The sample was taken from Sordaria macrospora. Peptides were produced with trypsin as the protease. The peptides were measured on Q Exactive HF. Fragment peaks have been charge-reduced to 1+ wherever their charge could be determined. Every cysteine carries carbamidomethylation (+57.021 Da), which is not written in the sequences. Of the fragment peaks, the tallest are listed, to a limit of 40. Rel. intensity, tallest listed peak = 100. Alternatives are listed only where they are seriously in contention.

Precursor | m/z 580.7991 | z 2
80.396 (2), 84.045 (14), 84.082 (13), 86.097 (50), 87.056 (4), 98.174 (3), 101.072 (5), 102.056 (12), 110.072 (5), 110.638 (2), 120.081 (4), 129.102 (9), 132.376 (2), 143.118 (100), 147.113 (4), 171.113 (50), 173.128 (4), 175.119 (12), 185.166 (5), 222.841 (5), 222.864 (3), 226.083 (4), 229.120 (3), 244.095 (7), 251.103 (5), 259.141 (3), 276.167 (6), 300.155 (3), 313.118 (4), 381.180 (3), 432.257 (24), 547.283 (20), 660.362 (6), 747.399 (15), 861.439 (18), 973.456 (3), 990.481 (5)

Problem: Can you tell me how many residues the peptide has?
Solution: Residue count: 11.

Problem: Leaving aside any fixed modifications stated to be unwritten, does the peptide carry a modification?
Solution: None.

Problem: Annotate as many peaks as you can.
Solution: 175.119 (y1 +R), 276.167 (y2 +T), 432.257 (y4 +GV), 547.283 (y5 +D), 660.362 (y6 +I), 747.399 (y7 +S), 861.439 (y8 +N), 990.481 (y9 +E), 171.113 (b2 +AV), 300.155 (b3 +E), 259.141 (y2-NH3), 973.456 (y9-NH3), 143.118 (a2), 226.083 (internal-EN-H2O), 229.120 (internal-VE), 244.095 (internal-EN), 84.045 (imm. E-H2O), 86.097 (imm. L/I), 87.056 (imm. N), 102.056 (imm. E)

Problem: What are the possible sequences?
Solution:
1. AVENSIDGVTR | 99%

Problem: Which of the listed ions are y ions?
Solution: y1, y2, y4, y5, y6, y7, y8 and y9.

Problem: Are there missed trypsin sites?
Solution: There are none.

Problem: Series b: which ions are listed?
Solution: b2 and b3.